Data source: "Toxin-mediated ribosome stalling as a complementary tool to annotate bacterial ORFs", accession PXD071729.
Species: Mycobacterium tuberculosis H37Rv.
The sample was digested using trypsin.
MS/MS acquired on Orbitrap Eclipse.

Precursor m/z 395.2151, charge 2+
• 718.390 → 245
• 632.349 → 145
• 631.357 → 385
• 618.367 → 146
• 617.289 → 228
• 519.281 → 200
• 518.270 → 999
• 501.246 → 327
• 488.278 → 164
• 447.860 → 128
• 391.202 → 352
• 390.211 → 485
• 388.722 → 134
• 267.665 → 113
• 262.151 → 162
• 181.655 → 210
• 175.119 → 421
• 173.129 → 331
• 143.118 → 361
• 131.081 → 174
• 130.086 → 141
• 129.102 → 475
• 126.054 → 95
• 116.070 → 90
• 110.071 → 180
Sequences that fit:
* ASLQQSR (0.99)
PTMs: none | Molecular formula: C31H56N12O12 | Calculated mass: 788.4141 Da | Error: +2.0 ppm | Share of listed intensity explained: 48% | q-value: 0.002
Peak labels: 518.27 y4; 390.21 y3; 175.12 y1; 631.36 y5; 501.25 y4-NH3; 718.39 y6; 131.08 a2; 262.15 y2